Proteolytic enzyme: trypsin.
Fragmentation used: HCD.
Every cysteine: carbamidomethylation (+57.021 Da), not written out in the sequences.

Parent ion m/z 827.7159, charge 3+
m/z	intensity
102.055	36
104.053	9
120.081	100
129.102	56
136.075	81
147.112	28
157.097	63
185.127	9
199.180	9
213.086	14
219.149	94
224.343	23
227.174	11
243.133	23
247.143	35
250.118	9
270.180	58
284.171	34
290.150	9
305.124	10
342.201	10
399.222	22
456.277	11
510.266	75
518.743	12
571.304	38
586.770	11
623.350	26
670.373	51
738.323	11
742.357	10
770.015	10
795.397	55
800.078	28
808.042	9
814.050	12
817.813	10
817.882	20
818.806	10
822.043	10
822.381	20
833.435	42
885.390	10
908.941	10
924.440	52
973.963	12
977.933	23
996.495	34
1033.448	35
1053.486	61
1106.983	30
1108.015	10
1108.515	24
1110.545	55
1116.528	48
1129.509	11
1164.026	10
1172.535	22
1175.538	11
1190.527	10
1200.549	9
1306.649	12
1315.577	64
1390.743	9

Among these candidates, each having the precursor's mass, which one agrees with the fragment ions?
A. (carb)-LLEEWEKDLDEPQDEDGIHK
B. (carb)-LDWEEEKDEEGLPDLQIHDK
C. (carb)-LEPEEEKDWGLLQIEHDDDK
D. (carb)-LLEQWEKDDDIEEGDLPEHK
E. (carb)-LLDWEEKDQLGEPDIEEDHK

D, (carb)-LLEQWEKDDDIEEGDLPEHK. Matched b and y ion counts: 5 for A, 2 for B, 2 for C, 13 for D and 6 for E.

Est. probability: 0.99
Assigned peaks:
m/z 102.055: imm E
m/z 129.102: a1
m/z 147.112: y1
m/z 157.097: b1
m/z 270.180: b2
m/z 284.171: y2
m/z 399.222: b3
m/z 510.266: y4
m/z 623.350: y5
m/z 795.397: y7
m/z 822.043: prec-NH3+++
m/z 822.381: prec-NH3+++ isotope
m/z 924.440: y8
m/z 977.933: y16++
m/z 1033.448: y17-NH3++
m/z 1053.486: y9
m/z 1200.549: b9
m/z 1315.577: b10